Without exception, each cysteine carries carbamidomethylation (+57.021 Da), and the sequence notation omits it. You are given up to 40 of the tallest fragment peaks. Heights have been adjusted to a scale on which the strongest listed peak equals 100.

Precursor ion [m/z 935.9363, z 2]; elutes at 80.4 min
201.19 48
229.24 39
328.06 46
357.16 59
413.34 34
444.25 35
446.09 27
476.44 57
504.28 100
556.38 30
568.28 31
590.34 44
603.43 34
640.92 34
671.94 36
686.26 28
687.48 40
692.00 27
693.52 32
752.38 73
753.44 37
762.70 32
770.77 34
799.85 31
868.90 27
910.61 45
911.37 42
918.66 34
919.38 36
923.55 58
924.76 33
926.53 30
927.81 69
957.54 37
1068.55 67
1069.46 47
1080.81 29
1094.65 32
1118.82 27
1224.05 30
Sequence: DIQFVEAGTGTPDSFMR
ID confidence: 0.90
Chemical formula: C81H123N21O28S
Calculated mass: 1869.8567 Da
Explained intensity: 38%
Cleavages seen: 7 of 16
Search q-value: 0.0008
Fragment annotation: a2 at 201.19; b2 at 229.24; b3 at 357.16; b4 at 504.28; b5 at 603.43; y6 at 752.38; y6 isotope at 753.44; y8 at 910.61; parent-NH3++ at 927.81; y10 at 1068.55; y10 isotope at 1069.46

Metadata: The sample analysed here came from Methylorubrum extorquens PA1. Sample details: strain: PA1; material: bacterial cells; setting: in planta (Arabidopsis thaliana phyllosphere). Digestion was done with trypsin. Mass spectrometer Orbitrap Fusion, fragmentation HCD. Fragment tolerance: 0.5 m/z.